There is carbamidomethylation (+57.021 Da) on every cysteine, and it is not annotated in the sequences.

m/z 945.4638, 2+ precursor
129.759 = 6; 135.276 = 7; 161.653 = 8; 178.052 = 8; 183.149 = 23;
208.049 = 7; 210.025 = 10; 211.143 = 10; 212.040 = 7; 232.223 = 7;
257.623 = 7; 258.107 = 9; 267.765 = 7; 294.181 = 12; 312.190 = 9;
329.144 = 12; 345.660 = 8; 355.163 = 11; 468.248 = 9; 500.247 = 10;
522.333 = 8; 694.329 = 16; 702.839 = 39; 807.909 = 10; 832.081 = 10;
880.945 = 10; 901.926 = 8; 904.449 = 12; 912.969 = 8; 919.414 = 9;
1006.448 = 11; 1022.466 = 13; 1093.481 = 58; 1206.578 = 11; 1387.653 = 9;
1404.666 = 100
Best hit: SSTPLPTISSSAENTRQN
Confidence: fairly confident
Other candidates: n/a
Modified residues: none
Monoisotopic mass: 1888.9126 Da
Mass error: +0.2 ppm
Matched intensity: 67%
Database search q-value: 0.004
Protein match: Lamina-associated polypeptide 2, isoform alpha (TMPO, P42166)
Cleavage: one end was not made by the enzyme
Stretches of unproven order: S1-T3, P4-L5, P6-T7, S11-N18
Assignments:
int. PL-CO 183.149
int. PL 211.143
b3-H2O 258.107
int. TPL-H2O 294.181
int. TPL 312.190
b4-H2O 355.163
b5-H2O 468.248
y13-NH3^2 694.329
y13^2 702.839
y15^2 807.909
y8 919.414
y9 1006.448
y10 1093.481
y11 1206.578
y13-NH3 1387.653
y13 1404.666

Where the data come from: The study's record names Homo sapiens and Mus musculus. The digestion used trypsin. For these measurements the instrument was Q Exactive.